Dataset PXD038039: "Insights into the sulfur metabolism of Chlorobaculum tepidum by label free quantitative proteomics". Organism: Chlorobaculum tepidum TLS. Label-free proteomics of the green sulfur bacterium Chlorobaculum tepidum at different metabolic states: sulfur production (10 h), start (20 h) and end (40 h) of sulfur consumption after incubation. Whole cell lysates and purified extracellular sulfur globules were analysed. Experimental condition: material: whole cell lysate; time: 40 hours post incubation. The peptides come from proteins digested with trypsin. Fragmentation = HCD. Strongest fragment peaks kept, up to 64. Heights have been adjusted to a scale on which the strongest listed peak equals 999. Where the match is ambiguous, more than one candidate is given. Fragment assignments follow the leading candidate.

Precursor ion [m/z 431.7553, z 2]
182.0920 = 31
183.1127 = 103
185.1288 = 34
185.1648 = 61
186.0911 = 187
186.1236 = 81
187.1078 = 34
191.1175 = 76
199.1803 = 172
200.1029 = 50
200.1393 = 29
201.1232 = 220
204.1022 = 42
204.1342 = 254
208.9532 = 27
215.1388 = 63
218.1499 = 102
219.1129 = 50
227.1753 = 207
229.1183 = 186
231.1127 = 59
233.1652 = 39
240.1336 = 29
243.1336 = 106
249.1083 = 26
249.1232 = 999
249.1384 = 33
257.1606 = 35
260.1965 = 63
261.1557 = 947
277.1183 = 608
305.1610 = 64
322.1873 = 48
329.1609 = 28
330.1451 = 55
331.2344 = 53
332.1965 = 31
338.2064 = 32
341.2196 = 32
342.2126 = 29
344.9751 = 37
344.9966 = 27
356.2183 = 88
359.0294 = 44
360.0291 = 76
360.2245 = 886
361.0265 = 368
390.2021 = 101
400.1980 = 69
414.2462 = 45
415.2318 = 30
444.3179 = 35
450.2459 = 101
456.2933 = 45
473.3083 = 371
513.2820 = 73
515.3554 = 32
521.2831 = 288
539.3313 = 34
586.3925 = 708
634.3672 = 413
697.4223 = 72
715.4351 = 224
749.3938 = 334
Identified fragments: 186.12 is y2-18, 187.11 is y2-17, 199.18 is int(LI-28), 204.13 is y2, 215.14 is int(EL-28), 227.18 is int(LI), 243.13 is int(EL), 249.12 is a2, 261.16 is y3, 277.12 is b2, 338.21 is int(ELI-18), 342.21 is y4-18, 356.22 is int(ELI), 360.22 is y4, 390.20 is b3, 473.31 is y5, 586.39 is y6, 697.42 is y7-18, 715.44 is y7
Best candidate: FELIVGGK
Probability: 99%
Mods: none; Elemental formula: C41H67N9O11; Theoretical neutral mass: 861.4960 Da; Intensity explained: 61%
Probably co-isolated: LDLAQFR (2+, m/z 431.74): 229.12 is b2, 322.19 is y2, 450.25 is y3, 521.28 is y4, 634.37 is y5, 749.39 is y6